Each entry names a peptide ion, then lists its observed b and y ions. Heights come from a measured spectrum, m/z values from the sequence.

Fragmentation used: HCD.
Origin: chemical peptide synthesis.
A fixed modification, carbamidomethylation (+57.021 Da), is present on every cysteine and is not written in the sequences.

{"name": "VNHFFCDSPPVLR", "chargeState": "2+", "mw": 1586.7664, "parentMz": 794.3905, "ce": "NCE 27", "peaks": {"687.835": [100, "y11²⁺"], "1090.535": [74, "y9"], "1237.603": [54, "y10"], "351.178": [51, "b3"], "668.409": [34, "y6"], "943.467": [29, "y8"], "498.246": [27, "b4"], "581.377": [24, "y5"], "175.119": [21, "y1"], "744.856": [18, "y12²⁺"], "920.372": [11, "b7"], "783.436": [11, "y7"], "645.314": [7, "b5"]}}

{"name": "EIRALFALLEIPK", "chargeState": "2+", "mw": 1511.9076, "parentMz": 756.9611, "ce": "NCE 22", "peaks": {"244.166": [100, "y2"], "1269.757": [68, "b11"], "692.440": [63, "y12²⁺"], "1270.788": [39, "y11"], "1156.672": [30, "b10"], "578.840": [26, "b10²⁺"], "357.250": [17, "y3"], "635.382": [11, "b11²⁺"], "514.319": [6, "b9²⁺"], "914.546": [6, "b8"], "1027.630": [5, "b9"], "147.113": [5, "y1"], "457.777": [4, "b8²⁺"], "635.898": [4, "y11²⁺"], "486.292": [4, "y4"]}}

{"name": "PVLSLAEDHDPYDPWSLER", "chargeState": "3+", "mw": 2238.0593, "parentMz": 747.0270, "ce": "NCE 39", "peaks": {"787.410": [100, "y6"], "197.128": [58, "b2"], "1162.553": [31, "y9"], "175.119": [29, "y1"], "504.278": [9, "y4"], "310.213": [9, "b3"], "690.357": [6, "y5"], "1277.580": [5, "y10"], "397.245": [5, "b4"], "902.437": [5, "y7"], "417.246": [3, "y3"], "304.162": [3, "y2"], "1065.500": [3, "y8"], "394.208": [2, "y6²⁺"], "539.264": [2, "b10²⁺"], "1077.521": [2, "b10"], "707.823": [1, "y11²⁺"], "1529.666": [1, "y12"], "1021.976": [1, "y17²⁺"], "825.435": [1, "b8"], "510.329": [1, "b5"], "209.126": [1, "y3²⁺"]}}

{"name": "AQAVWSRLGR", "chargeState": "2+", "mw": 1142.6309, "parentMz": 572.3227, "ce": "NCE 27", "peaks": {"271.140": [100, "b3"], "200.103": [85, "b2"], "175.119": [64, "y1"], "969.526": [54, "b9"], "774.437": [40, "y6"], "472.775": [40, "y8²⁺"], "370.208": [39, "b4"], "588.358": [30, "y5"], "556.288": [28, "b5"], "536.804": [24, "y9²⁺"], "944.542": [23, "y8"], "345.224": [20, "y3"], "799.421": [18, "b7"], "437.256": [17, "y7²⁺"], "387.722": [17, "y6²⁺"], "873.505": [13, "y7"], "232.140": [10, "y2"], "912.505": [6, "b8"], "643.320": [5, "b6"]}}

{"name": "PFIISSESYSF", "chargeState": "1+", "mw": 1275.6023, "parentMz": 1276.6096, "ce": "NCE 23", "peaks": {"1111.531": [100, "b10"], "1024.499": [92, "b9"], "861.435": [85, "b8"], "774.403": [81, "b7"], "558.329": [44, "b5"], "471.297": [44, "b4"], "358.213": [38, "b3"], "806.320": [36, "y7"], "919.404": [31, "y8"], "645.361": [17, "b6"], "1032.488": [9, "y9"], "245.128": [9, "b2"], "719.288": [8, "y6"], "632.256": [2, "y5"], "416.182": [2, "y3"], "503.214": [2, "y4"], "253.118": [1, "y2"], "1179.557": [1, "y10"]}}

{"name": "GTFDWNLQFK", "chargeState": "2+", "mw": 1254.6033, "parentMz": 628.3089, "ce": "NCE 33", "peaks": {"950.473": [100, "y7"], "835.446": [98, "y6"], "649.367": [74, "y5"], "294.181": [63, "y2"], "535.324": [42, "y4"], "422.240": [40, "y3"], "1097.542": [38, "y8"], "159.076": [38, "b2"], "147.113": [32, "y1"], "421.172": [13, "b4"], "418.227": [6, "y6²⁺"], "549.274": [5, "y8²⁺"], "607.251": [4, "b5"], "834.378": [3, "b7"], "325.187": [2, "y5²⁺"]}}

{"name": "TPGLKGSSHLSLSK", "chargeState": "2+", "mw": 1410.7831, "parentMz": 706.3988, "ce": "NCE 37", "peaks": {"915.489": [100, "y9"], "256.129": [77, "b3"], "234.145": [72, "y2"], "1043.584": [57, "y10"], "434.261": [57, "y4"], "199.108": [44, "b2"], "533.288": [43, "b11²⁺"], "147.113": [42, "y1"], "433.230": [40, "b9²⁺"], "684.404": [37, "y6"], "655.875": [36, "y13²⁺"], "1213.690": [30, "y12"], "369.213": [27, "b4"], "347.229": [24, "y3"], "547.345": [23, "y5"], "522.296": [20, "y10²⁺"], "489.772": [20, "b10²⁺"], "607.349": [17, "y12²⁺"], "865.453": [16, "b9"], "771.436": [6, "y7"], "1156.668": [5, "y11"]}}